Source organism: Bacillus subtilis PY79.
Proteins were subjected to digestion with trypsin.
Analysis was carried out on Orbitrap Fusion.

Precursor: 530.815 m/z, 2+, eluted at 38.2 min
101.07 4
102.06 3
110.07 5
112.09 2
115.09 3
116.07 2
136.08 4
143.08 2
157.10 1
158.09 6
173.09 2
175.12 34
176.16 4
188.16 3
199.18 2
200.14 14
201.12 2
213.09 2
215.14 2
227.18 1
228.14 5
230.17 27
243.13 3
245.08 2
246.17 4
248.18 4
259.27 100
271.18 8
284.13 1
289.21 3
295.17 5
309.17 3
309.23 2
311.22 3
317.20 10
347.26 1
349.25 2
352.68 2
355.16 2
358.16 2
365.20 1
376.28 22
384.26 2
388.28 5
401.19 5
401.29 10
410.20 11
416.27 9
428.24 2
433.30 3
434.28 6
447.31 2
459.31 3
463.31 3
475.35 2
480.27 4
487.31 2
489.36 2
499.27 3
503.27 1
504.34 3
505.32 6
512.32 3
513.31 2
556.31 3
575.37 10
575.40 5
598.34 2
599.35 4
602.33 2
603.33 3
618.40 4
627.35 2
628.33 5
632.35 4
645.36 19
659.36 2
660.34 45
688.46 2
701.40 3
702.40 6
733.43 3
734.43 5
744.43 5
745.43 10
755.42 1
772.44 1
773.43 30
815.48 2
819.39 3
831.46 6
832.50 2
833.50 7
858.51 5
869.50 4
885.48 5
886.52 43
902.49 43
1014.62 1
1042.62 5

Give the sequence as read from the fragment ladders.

The precursor at m/z 530.815, charge 2+, has a neutral mass of 1059.615 Da.

y series, read from the C-terminus, beginning at water plus a proton (19.018):
y1 175.12: +156.10 = R
y3 401.29: +226.17 = tentatively L/I + L/I
y5 645.36: +244.07 = a mass that would fit D + E, or M(+15.99) + P
y6 744.43: +99.07 = V
From the end of the y ladder to the whole peptide (MH+): 316.19 = S with the terminal +229.16

The b series is read from the N-terminus and starts from a proton (1.007):
b1 317.20: +316.19 = S with the terminal +229.16
b2 416.27: +99.07 = V
b4 660.34: +244.07 = a mass that would fit D + E, or M(+15.99) + P
b5 773.43: +113.09 = L/I
b6 886.52: +113.09 = L/I
From the final b ion to the whole peptide (MH+ minus water): 156.09 = R

What the steps support is (tmt)-SV(244.07 Da)LLR; they leave the rest open. Leu and Ile weigh the same, so both are written L.

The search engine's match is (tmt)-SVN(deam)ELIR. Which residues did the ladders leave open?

The gap of 244.07 is N(deam)E, calculated 244.070.
The peptide's calculated mass is 1059.613 Da.

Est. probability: 95%
Fragment assignments: 660.34: b4, 886.52: b6, 175.12: y1, 773.43: b5, 230.17: tag ion, 645.36: y5, 317.20: b1, 401.29: y3, 745.43: a5, 416.27: b2, 271.18: y2-17, 158.09: y1-17, 858.51: a6, 628.33: y5-17, 744.43: y6, 388.28: a2, 632.35: a4, 289.21: a1, 512.32: y4-18, 102.06: imm. E, 384.26: y3-17, 627.35: y5-18, 358.16: int(N(deam)EL), 112.09: imm. R-17, 513.31: y4-17, 755.42: b5-18